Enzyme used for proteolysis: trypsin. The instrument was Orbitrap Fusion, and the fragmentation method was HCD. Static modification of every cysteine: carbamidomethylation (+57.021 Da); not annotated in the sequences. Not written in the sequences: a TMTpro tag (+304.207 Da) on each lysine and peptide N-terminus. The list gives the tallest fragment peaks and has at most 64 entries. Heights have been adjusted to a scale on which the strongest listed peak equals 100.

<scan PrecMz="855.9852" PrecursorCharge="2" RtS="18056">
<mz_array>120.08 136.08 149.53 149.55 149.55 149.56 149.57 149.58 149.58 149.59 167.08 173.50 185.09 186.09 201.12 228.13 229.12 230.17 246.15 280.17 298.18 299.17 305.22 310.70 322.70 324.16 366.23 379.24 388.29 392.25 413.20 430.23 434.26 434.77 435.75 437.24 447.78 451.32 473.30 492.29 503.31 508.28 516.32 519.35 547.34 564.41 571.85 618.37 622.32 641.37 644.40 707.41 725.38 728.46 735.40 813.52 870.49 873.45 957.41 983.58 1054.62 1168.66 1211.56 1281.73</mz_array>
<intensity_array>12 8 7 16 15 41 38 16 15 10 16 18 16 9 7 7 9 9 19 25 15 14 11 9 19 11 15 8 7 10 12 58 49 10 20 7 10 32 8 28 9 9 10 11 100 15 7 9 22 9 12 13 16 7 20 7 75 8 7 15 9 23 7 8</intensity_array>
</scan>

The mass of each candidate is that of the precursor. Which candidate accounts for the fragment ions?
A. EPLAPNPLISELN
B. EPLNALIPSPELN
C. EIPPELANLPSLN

It is C, EIPPELANLPSLN. Tally of matched b and y ions: 3 for A, 3 for B and 10 for C.

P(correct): 0.99
Fragment matches:
228.13 → y(2)-H2O
229.12 → y(2)-NH3
246.15 → y(2)
280.17 → int(LPS-H2O)
298.18 → int(LPS)
299.17 → int(LAN)
305.22 → whole tag
324.16 → int(PPE)
413.20 → y(4)-NH3
430.23 → y(4)
434.26 → b(1)
437.24 → int(IPPE)
508.28 → int(PPELA)
519.35 → a(2)
547.34 → b(2)
622.32 → int(PPELAN)
644.40 → b(3)
870.49 → b(5)
983.58 → b(6)
1054.62 → b(7)
1168.66 → b(8)
1281.73 → b(9)